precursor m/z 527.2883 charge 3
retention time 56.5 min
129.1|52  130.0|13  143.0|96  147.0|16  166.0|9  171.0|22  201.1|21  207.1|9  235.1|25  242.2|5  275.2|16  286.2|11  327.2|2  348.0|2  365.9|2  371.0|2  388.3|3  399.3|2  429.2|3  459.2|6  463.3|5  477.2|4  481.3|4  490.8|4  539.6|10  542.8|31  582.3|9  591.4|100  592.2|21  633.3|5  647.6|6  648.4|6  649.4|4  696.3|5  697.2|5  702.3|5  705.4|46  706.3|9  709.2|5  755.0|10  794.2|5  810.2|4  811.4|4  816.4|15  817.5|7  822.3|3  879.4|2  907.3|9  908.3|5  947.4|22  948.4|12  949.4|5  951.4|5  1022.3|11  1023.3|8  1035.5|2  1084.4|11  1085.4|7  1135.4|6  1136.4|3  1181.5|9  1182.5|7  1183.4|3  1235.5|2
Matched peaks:
147.0	y1 +K
275.2	y2 +K
388.3	y3 +L
459.2	y4 +A
816.4	y7 +DIE
947.4	y8 +M
1084.4	y9 +H
542.8	y9(2+)
1181.5	y10 +P
591.4	y10(2+)
705.4	y12(2+) +DL
755.0	y13(2+) +V
171.0	b2 +AV
286.2	b3 +D
633.3	b6 +LPH
879.4	b8 +MD
129.1	y1-18
582.3	y10-18(2+)
696.3	y12-18(2+)
143.0	a2
817.5	y7 13C
948.4	y8 13C
1085.4	y9 13C
1182.5	y10 13C
Possible identities:
* AVDLPHMDIEALKK (0.99)
Formula: C70H118N18O21S | Error: -0.6 ppm | Explained intensity: 67% | Residues the ladder does not order: I9-E10

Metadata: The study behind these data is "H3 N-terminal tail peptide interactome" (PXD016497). Species sampled: Xenopus laevis. Recorded for this sample: material: egg extract; extract: biotinylated H3.3 N-terminal tail peptide pull-down, streptavidin beads. The peptides result from digestion with trypsin. MS2 spectra: HCD, acquired on Orbitrap Fusion. Fragment masses are of low resolution, good to about 0.5 m/z.